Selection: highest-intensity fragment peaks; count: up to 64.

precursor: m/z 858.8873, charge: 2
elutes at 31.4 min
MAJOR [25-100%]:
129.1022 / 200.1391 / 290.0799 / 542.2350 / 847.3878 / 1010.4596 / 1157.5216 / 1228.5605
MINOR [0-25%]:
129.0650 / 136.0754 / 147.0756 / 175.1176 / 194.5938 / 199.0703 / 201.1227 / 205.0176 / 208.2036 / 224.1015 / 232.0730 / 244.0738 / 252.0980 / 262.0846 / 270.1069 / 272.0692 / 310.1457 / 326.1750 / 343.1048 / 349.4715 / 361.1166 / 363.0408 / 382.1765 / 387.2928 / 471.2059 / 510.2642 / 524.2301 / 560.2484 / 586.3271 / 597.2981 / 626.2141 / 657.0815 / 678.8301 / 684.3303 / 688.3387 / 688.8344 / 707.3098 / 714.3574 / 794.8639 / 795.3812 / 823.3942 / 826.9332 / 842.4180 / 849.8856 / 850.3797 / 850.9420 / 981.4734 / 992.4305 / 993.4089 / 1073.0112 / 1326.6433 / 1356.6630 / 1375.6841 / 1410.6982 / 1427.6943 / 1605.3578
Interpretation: EC(+57.02)AKAFYYSSSFTR
How sure: 99%
Next best: none close
Formula: C77H109N19O24S; Monoisotopic mass: 1715.7614 Da; Error: -0.8 ppm; Cleavages seen: 10 of 13; Measured neutral mass: 1715.760 Da; Order taken from the database: E1-C2, S11-T13
Ions assigned:
136.0754: imm Y
175.1176: y1
200.1391: internal-AK
232.0730: internal-C(+57.02)A
262.0846: a2
272.0692: b2-H2O
290.0799: b2
343.1048: b3-H2O
361.1166: b3
382.1765: internal-AFY
471.2059: b4-H2O
510.2642: y4
542.2350: b5-H2O
560.2484: b5
597.2981: y5
678.8301: y11^2+
684.3303: y6
707.3098: b6
714.3574: y12^2+
847.3878: y7
849.8856: prec-H2O^2+
850.3797: prec-NH3^2+
1010.4596: y8
1157.5216: y9
1228.5605: y10
1356.6630: y11
1427.6943: y12

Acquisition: Note that fragmentation was by HCD. Sample: chemically synthesised peptides.